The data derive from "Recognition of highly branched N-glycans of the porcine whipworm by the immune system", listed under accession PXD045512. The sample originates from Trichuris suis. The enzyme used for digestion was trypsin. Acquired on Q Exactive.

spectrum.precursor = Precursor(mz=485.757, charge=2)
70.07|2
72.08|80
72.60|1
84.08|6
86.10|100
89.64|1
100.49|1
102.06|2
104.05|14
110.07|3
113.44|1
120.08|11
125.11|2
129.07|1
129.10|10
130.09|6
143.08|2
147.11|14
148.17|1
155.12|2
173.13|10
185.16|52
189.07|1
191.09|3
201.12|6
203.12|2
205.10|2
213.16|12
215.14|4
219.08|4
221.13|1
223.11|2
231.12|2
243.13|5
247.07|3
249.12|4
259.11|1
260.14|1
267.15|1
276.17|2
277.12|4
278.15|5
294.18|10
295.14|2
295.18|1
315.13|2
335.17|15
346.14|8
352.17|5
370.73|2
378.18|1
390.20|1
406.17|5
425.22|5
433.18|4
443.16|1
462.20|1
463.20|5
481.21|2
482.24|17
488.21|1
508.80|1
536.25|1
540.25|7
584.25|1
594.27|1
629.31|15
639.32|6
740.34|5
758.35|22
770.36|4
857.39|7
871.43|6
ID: VLEFFGMK
Probability correct: 0.99
Close rivals: nothing close
Chemical formula: C47H71N9O11S | Calculated monoisotopic mass: 969.4994 Da | Explained intensity: 77% | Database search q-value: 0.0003 | Source protein: Protein disulfide-isomerase (M513_06612, A0A085N2H7) | Residues: 297-304 | Taxon: Trichuris suis | Order not shown by the fragments: none
Identified fragments: 147.11 -> y1, 278.15 -> y2, 335.17 -> y3, 482.24 -> y4, 629.31 -> y5, 758.35 -> y6, 871.43 -> y7, 213.16 -> b2, 129.10 -> y1-H2O, 130.09 -> y1-NH3, 260.14 -> y2-H2O, 740.34 -> y6-H2O, 185.16 -> a2, 189.07 -> int. GM, 205.10 -> int. FG, 215.14 -> int. LE-CO, 243.13 -> int. LE, 249.12 -> int. EF-CO, 259.11 -> int. EF-H2O, 267.15 -> int. FF-CO, 277.12 -> int. EF, 295.14 -> int. FF, 352.17 -> int. FFG, 390.20 -> int. LEF, 481.21 -> int. EFFG, 72.08 -> V immonium, 84.08 -> K-NH3 immonium, 86.10 -> L/I immonium, 102.06 -> E immonium, 104.05 -> M immonium, 120.08 -> F immonium
Another precursor seems to contribute: LSMVDMFK [z=2] - 201.12 -> b2, 294.18 -> y2, 425.22 -> y3, 540.25 -> y4, 639.32 -> y5, 770.36 -> y6, 857.39 -> y7